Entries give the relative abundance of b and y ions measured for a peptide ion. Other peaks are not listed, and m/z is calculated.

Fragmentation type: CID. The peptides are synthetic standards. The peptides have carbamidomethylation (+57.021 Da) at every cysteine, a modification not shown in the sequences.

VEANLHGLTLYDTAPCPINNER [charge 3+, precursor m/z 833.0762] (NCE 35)
300.16; I=2 <b_3+>
304.16; I=4 <y_2+>
323.17; I=1 <y_5++>
361.19; I=1 <b_7++>
371.70; I=16 <y_6++>
414.20; I=1 <b_4+>
417.73; I=1 <b_8++>
418.20; I=16 <y_3+>
451.71; I=16 <y_7++>
468.25; I=3 <b_9++>
500.24; I=496 <y_8++>
524.79; I=2 <b_10++>
527.28; I=4 <b_5+>
532.25; I=55 <y_4+>
535.76; I=58 <y_9++>
586.28; I=15 <y_10++>
606.32; I=19 <b_11++>
643.79; I=6 <y_11++>
645.33; I=14 <y_5+>
663.84; I=34 <b_12++>
664.34; I=34 <b_6+>
714.36; I=97 <b_13++>
721.36; I=2 <b_7+>
725.33; I=26 <y_12++>
742.38; I=350 <y_6+>
749.88; I=401 <b_14++>
781.87; I=8 <y_13++>
798.41; I=53 <b_15++>
834.45; I=1 <b_8+>
878.42; I=53 <b_16++>
888.93; I=3 <y_15++>
902.41; I=42 <y_7+>
917.44; I=10 <y_16++>
926.95; I=2 <b_17++>
935.49; I=12 <b_9+>
983.49; I=65 <b_18++>
999.47; I=999 <y_8+>
1040.51; I=25 <b_19++>
1042.52; I=2 <y_18++>
1048.58; I=20 <b_10+>
1070.50; I=35 <y_9+>
1097.53; I=11 <b_20++>
1099.54; I=3 <y_19++>
1171.55; I=13 <y_10+>
1199.58; I=4 <y_21++>
1211.64; I=16 <b_11+>
1286.58; I=10 <y_11+>
1326.67; I=18 <b_12+>
1427.72; I=20 <b_13+>
1449.64; I=2 <y_12+>
1498.75; I=178 <b_14+>
1755.84; I=6 <b_16+>

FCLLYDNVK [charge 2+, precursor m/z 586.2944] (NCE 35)
238.13; I=1 <y_4++>
246.18; I=13 <y_2+>
308.11; I=397 <b_2+>
360.22; I=43 <y_3+>
376.20; I=2 <y_6++>
421.19; I=308 <b_3+>
432.74; I=3 <y_7++>
475.25; I=126 <y_4+>
512.76; I=97 <y_8++>
534.27; I=171 <b_4+>
638.31; I=500 <y_5+>
697.34; I=54 <b_5+>
751.40; I=569 <y_6+>
812.36; I=30 <b_6+>
864.48; I=999 <y_7+>
926.41; I=6 <b_7+>
1024.51; I=25 <y_8+>
1025.48; I=35 <b_8+>

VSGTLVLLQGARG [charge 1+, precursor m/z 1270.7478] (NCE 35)
360.20; I=34 <y_4+>
458.26; I=110 <b_5+>
488.26; I=74 <y_5+>
557.33; I=117 <b_6+>
601.34; I=125 <y_6+>
670.41; I=170 <b_7+>
714.43; I=102 <y_7+>
783.50; I=167 <b_8+>
813.49; I=103 <y_8+>
911.56; I=165 <b_9+>
926.58; I=271 <y_9+>
968.58; I=96 <b_10+>
1027.63; I=114 <y_10+>
1039.61; I=80 <b_11+>
1084.65; I=358 <y_11+>
1171.68; I=56 <y_12+>
1195.72; I=999 <b_12+>

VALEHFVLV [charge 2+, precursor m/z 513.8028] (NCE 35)
171.11; I=29 <b_2+>
231.17; I=434 <y_2+>
284.20; I=9 <b_3+>
330.24; I=15 <y_3+>
349.19; I=4 <b_6++>
398.72; I=91 <b_7++>
413.24; I=10 <b_4+>
428.75; I=47 <y_7++>
455.26; I=749 <b_8++>
464.27; I=7 <y_8++>
477.31; I=17 <y_4+>
550.30; I=17 <b_5+>
614.37; I=16 <y_5+>
697.37; I=44 <b_6+>
743.41; I=23 <y_6+>
796.44; I=999 <b_7+>
856.49; I=119 <y_7+>
909.52; I=686 <b_8+>
927.53; I=19 <y_8+>

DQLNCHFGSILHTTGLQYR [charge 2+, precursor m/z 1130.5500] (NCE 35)
338.18; I=21 <y_2+>
357.18; I=6 <b_3+>
466.24; I=69 <y_3+>
471.22; I=18 <b_4+>
530.22; I=3 <b_9++>
579.32; I=31 <y_4+>
601.34; I=7 <y_10++>
631.25; I=40 <b_5+>
636.35; I=180 <y_5+>
643.30; I=5 <b_11++>
673.36; I=8 <y_12++>
737.39; I=286 <y_6+>
746.90; I=23 <y_13++>
762.36; I=4 <b_13++>
768.31; I=157 <b_6+>
815.43; I=137 <y_14++>
838.44; I=588 <y_7+>
841.39; I=15 <b_15++>
895.44; I=171 <y_15++>
915.38; I=294 <b_7+>
952.47; I=229 <y_16++>
961.96; I=28 <b_17++>
972.40; I=115 <b_8+>
975.50; I=896 <y_8+>
1009.01; I=151 <y_17++>
1043.49; I=47 <b_18++>
1059.43; I=101 <b_9+>
1073.04; I=999 <y_18++>
1088.58; I=705 <y_9+>
1172.52; I=165 <b_10+>
1201.67; I=192 <y_10+>
1285.60; I=375 <b_11+>
1288.70; I=192 <y_11+>
1345.72; I=786 <y_12+>
1422.66; I=277 <b_12+>
1492.79; I=515 <y_13+>
1523.71; I=60 <b_13+>
1624.75; I=28 <b_14+>
1629.85; I=163 <y_14+>
1681.78; I=23 <b_15+>
1789.88; I=32 <y_15+>
1794.86; I=56 <b_16+>
1903.92; I=31 <y_16+>
1922.92; I=37 <b_17+>

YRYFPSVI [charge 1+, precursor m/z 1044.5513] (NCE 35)
320.17; I=105 <b_2+>
415.26; I=196 <y_4+>
483.24; I=86 <b_3+>
562.32; I=60 <y_5+>
630.30; I=230 <b_4+>
725.39; I=17 <y_6+>
727.36; I=8 <b_5+>
814.39; I=157 <b_6+>
881.49; I=31 <y_7+>
913.46; I=999 <b_7+>

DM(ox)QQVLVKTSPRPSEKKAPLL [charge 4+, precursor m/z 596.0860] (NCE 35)
245.19; I=29 <y_2+>
263.07; I=141 <b_2+>
266.84; I=3 <y_7+++>
271.19; I=2 <y_5++>
328.20; I=14 <y_9+++>
335.24; I=9 <y_6++>
342.24; I=54 <y_3+>
380.24; I=5 <y_10+++>
391.13; I=47 <b_3+>
399.76; I=7 <y_7++>
413.28; I=32 <y_4+>
443.27; I=13 <y_8++>
467.25; I=27 <b_12+++>
475.28; I=43 <y_13+++>
499.60; I=16 <b_13+++>
519.19; I=85 <b_4+>
528.61; I=21 <b_14+++>
530.28; I=114 <b_9++>
541.37; I=66 <y_5+>
569.85; I=61 <y_10++>
571.63; I=999 <b_15+++>
573.79; I=53 <b_10++>
588.70; I=187 <y_16+++>
614.32; I=38 <b_16+++>
618.38; I=427 <y_11++>
621.72; I=443 <y_17+++>
661.89; I=159 <y_12++>
669.47; I=64 <y_6+>
680.70; I=87 <b_18+++>
700.37; I=21 <b_12++>
707.09; I=47 <y_19+++>
712.42; I=668 <y_13++>
731.34; I=94 <b_6+>
750.75; I=239 <b_20+++>
776.46; I=231 <y_14++>
792.41; I=15 <b_14++>
798.51; I=13 <y_7+>
826.00; I=65 <y_15++>
830.41; I=81 <b_7+>
856.94; I=22 <b_15++>
882.54; I=78 <y_16++>
885.54; I=6 <y_8+>
920.98; I=6 <b_16++>
932.07; I=38 <y_17++>
958.50; I=7 <b_8+>
982.59; I=26 <y_9+>
985.03; I=4 <b_17++>
1020.55; I=2 <b_18++>
1059.55; I=6 <b_9+>
1146.58; I=1 <b_10+>
1235.75; I=1 <y_11+>
1322.78; I=1 <y_12+>
1423.83; I=1 <y_13+>

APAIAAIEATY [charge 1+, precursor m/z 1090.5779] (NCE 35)
353.22; I=41 <b_4+>
354.17; I=3 <y_3+>
424.26; I=145 <b_5+>
483.21; I=7 <y_4+>
495.29; I=251 <b_6+>
596.29; I=34 <y_5+>
608.38; I=485 <b_7+>
667.33; I=39 <y_6+>
737.42; I=829 <b_8+>
738.37; I=67 <y_7+>
808.46; I=999 <b_9+>
851.45; I=28 <y_8+>
909.50; I=699 <b_10+>
922.49; I=10 <y_9+>
1019.54; I=8 <y_10+>

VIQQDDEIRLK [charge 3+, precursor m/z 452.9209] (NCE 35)
130.60; I=1 <y_2++>
147.11; I=4 <y_1+>
208.65; I=1 <y_3++>
213.16; I=291 <b_2+>
260.20; I=4 <y_2+>
265.19; I=25 <y_4++>
329.72; I=50 <y_5++>
341.22; I=54 <b_3+>
416.30; I=10 <y_3+>
444.74; I=11 <y_7++>
469.28; I=7 <b_4+>
529.38; I=14 <y_4+>
549.28; I=8 <b_9++>
572.80; I=999 <y_9++>
584.30; I=17 <b_5+>
605.82; I=8 <b_10++>
629.34; I=553 <y_10++>
658.42; I=17 <y_5+>
699.33; I=13 <b_6+>
773.45; I=11 <y_6+>
828.37; I=4 <b_7+>
888.48; I=7 <y_7+>
941.46; I=1 <b_8+>
1016.54; I=3 <y_8+>
1097.56; I=1 <b_9+>

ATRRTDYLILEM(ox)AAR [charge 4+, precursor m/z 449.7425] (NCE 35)
159.10; I=2 <y_3++>
173.09; I=2 <b_2+>
175.12; I=32 <y_1+>
196.12; I=1 <b_5+++>
232.62; I=108 <y_4++>
243.15; I=39 <b_4++>
246.16; I=99 <y_2+>
293.67; I=2 <b_5++>
297.14; I=101 <y_5++>
317.19; I=269 <y_3+>
326.51; I=11 <b_8+++>
329.19; I=11 <b_3+>
351.19; I=18 <b_6++>
353.68; I=148 <y_6++>
364.20; I=29 <b_9+++>
401.90; I=126 <b_10+++>
432.72; I=26 <b_7++>
444.91; I=1 <b_11+++>
464.23; I=333 <y_4+>
485.29; I=10 <b_4+>
489.26; I=281 <b_8++>
489.93; I=281 <y_12+++>
493.93; I=525 <b_12+++>
517.60; I=34 <b_13+++>
541.28; I=16 <b_14+++>
541.96; I=4 <y_13+++>
545.80; I=999 <b_9++>
548.30; I=10 <y_9++>
575.64; I=167 <y_14+++>
586.34; I=4 <b_5+>
593.27; I=174 <y_5+>
602.35; I=633 <b_10++>
605.81; I=2 <y_10++>
656.33; I=1 <y_11++>
666.87; I=389 <b_11++>
706.36; I=39 <y_6+>
734.38; I=1 <y_12++>
740.38; I=72 <b_12++>
775.90; I=9 <b_13++>
811.42; I=1 <b_14++>
812.44; I=1 <y_13++>
819.44; I=1 <y_7+>
864.43; I=1 <b_7+>

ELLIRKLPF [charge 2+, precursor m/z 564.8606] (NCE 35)
166.09; I=9 <y_1+>
243.13; I=58 <b_2+>
263.14; I=982 <y_2+>
313.21; I=2 <b_5++>
330.71; I=4 <y_5++>
356.22; I=31 <b_3+>
376.22; I=82 <y_3+>
377.25; I=16 <b_6++>
387.26; I=16 <y_6++>
433.79; I=64 <b_7++>
443.80; I=225 <y_7++>
469.30; I=7 <b_4+>
482.32; I=185 <b_8++>
500.34; I=248 <y_8++>
504.32; I=28 <y_4+>
625.40; I=46 <b_5+>
660.42; I=112 <y_5+>
753.50; I=188 <b_6+>
773.50; I=135 <y_6+>
866.58; I=999 <b_7+>
886.59; I=128 <y_7+>
963.63; I=30 <b_8+>
999.67; I=1 <y_8+>

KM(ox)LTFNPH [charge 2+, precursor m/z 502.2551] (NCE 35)
156.08; I=571 <y_1+>
253.13; I=480 <y_2+>
276.14; I=143 <b_2+>
308.15; I=60 <y_5++>
319.17; I=64 <b_5++>
364.69; I=64 <y_6++>
367.17; I=116 <y_3+>
376.19; I=87 <b_6++>
389.22; I=179 <b_3+>
438.21; I=401 <y_7++>
490.27; I=999 <b_4+>
514.24; I=142 <y_4+>
615.29; I=435 <y_5+>
637.34; I=307 <b_5+>
728.37; I=537 <y_6+>
751.38; I=609 <b_6+>
848.43; I=369 <b_7+>
875.41; I=768 <y_7+>